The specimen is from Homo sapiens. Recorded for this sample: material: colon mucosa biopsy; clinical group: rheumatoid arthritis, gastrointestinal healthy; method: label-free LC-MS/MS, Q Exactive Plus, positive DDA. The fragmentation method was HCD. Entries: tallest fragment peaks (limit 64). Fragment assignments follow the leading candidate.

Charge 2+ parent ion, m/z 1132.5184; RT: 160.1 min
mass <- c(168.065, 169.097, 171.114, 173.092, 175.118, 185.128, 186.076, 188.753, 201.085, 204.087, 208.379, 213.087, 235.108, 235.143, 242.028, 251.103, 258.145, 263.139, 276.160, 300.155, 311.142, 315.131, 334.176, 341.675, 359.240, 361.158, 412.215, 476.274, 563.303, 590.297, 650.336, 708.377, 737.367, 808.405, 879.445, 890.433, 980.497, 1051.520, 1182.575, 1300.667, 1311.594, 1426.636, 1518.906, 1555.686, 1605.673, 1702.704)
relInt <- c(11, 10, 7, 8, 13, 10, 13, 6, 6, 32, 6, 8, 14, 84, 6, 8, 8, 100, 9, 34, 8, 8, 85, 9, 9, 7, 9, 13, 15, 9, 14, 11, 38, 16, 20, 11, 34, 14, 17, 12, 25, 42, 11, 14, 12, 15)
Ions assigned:
m/z 171.114: int(VA)
m/z 173.092: int(AT)
m/z 185.128: int(AL)
m/z 235.143: a2
m/z 258.145: y2-H2O
m/z 263.139: b2
m/z 276.160: y2
m/z 300.155: int(ALD)
m/z 334.176: b3
m/z 476.274: y4
m/z 563.303: y5
m/z 650.336: y6
m/z 737.367: y7
m/z 808.405: y8
m/z 879.445: y9
m/z 980.497: y10
m/z 1051.520: y11
m/z 1182.575: y12
m/z 1311.594: y13
m/z 1426.636: y14
m/z 1555.686: y15
Peptide call: YVALDFEN[Deamidated]EMATAASSSSLEK
Certainty: almost certain, 99%
Molecular formula: C97H150N22O38S
Intensity explained: 70%
Bond coverage: 15 of 20
Measured neutral mass: 2263.022 Da